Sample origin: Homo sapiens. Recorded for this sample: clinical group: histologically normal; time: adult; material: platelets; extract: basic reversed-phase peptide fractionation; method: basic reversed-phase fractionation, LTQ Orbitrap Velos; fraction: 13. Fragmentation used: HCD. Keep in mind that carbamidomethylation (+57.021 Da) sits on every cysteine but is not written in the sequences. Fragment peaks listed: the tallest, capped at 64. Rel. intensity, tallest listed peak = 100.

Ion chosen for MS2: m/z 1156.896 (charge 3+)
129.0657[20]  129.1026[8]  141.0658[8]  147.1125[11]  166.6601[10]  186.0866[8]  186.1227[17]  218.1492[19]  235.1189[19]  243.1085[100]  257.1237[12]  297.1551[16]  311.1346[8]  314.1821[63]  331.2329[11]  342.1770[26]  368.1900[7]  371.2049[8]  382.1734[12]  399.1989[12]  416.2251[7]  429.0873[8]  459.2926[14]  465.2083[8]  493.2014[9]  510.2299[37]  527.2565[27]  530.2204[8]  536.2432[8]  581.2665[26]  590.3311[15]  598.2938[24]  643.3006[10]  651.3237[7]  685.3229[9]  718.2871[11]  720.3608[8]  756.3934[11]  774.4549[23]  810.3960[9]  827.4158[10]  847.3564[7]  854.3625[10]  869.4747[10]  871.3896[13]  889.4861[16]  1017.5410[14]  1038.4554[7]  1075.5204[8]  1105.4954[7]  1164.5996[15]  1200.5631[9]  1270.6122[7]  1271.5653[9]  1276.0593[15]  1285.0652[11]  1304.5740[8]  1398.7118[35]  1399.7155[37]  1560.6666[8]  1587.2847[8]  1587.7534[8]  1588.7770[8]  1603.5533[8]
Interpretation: AGNVGQASGELLQQIGESDTDPHFQDALMQLAK
Match probability: 0.99
Chemical formula: C147H234N42O53S; Theoretical neutral mass: 3467.6627 Da; Explained intensity: 67%; Bond coverage: 18 of 32; Protein: Talin-1 (TLN1, Q9Y490); Taxon: Homo sapiens; Neutral mass: 3467.666 Da
Fragment ions:
147.1125 y1
218.1492 y2
331.2329 y3
459.2926 y4
590.3311 y5
774.4549 y7
889.4861 y8
1017.5410 y9
1164.5996 y10
1398.7118 y12
129.0657 b2
243.1085 b3
342.1770 b4
399.1989 b5
527.2565 b6
598.2938 b7
685.3229 b8
871.3896 b10
129.1026 y1-H2O
382.1734 b5-NH3
510.2299 b6-NH3
581.2665 b7-NH3
854.3625 b10-NH3
314.1821 a4
371.2049 a5
186.0866 internal GQ
235.1189 internal PH
257.1237 internal QQ
1399.7155 y12 M+1